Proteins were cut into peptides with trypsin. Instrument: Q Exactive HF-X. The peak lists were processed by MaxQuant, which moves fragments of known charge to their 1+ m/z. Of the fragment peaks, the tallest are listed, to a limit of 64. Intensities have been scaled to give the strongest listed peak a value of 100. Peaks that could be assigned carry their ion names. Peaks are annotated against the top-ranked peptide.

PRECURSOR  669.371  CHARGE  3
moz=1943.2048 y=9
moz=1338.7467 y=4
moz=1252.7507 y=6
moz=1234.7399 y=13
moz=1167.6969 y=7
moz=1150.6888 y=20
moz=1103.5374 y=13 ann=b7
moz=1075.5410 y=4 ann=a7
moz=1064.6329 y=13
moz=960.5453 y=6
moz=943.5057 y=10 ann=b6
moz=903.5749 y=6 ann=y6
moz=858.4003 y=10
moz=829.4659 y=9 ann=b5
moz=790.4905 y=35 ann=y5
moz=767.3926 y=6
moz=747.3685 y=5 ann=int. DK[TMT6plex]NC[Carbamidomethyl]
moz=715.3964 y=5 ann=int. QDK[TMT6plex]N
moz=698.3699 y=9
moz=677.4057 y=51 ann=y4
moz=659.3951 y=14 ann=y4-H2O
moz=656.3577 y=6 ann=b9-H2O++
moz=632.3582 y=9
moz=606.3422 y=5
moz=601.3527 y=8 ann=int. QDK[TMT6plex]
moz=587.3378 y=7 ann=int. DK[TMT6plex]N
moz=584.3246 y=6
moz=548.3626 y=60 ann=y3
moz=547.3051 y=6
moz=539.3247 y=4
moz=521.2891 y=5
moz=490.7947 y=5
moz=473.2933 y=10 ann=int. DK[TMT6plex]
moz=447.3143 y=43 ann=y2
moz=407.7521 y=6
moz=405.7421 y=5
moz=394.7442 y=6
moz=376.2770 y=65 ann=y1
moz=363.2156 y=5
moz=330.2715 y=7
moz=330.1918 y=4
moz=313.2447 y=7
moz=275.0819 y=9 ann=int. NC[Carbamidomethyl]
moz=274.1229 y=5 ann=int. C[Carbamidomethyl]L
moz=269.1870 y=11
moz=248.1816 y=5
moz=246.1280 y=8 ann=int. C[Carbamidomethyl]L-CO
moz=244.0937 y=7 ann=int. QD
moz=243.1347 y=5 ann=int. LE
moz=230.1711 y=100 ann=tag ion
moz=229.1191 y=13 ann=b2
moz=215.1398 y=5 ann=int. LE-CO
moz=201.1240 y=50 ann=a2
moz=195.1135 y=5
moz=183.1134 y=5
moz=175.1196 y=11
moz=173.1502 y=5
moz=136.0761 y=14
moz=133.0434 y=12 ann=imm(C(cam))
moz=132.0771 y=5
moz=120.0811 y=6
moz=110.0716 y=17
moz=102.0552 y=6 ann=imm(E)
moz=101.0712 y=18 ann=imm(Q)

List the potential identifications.
DLQDK[TMT6plex]NC[Carbamidomethyl]LLETAK[TMT6plex] (prob. 0.99)

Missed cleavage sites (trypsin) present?
Cleavage was missed after K5, for a total of 1.

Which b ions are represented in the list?
b2, b5, b6 and b7.

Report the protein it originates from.
Rho-associated protein kinase 2 (ROCK2, O75116), residues 601 to 613.

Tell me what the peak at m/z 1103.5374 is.
The peak at m/z 1103.5374 comes from b7, that is, the first 7 residues (DLQDKNC), charge 1+.